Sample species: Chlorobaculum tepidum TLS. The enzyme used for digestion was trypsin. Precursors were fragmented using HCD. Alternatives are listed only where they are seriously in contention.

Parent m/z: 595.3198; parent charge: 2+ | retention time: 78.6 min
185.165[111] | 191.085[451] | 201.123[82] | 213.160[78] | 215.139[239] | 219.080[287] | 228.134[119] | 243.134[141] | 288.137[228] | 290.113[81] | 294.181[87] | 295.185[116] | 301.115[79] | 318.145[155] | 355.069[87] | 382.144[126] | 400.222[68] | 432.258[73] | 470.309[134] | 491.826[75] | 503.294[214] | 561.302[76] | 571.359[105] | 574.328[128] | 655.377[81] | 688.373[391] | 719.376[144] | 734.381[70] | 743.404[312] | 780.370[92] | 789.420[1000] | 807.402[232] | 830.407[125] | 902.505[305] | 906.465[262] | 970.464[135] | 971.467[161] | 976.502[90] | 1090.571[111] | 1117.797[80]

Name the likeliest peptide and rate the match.
VGMITNAAAVSR (confidence 0.99)

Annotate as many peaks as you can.
432.258 -> y4 | 503.294 -> y5 | 574.328 -> y6 | 688.373 -> y7 | 789.420 -> y8 | 902.505 -> y9 | 1090.571 -> y11 | 288.137 -> b3 | 400.222 -> internal ITNA

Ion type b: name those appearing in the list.
b3.

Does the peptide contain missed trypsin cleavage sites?
Zero missed sites.

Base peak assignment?
m/z 789.420 = y8; the last 8 residues (TNAAAVSR), charge 1+.

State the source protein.
DUF1343 domain-containing protein (CT0970, Q8KDS5), residues 59 to 70.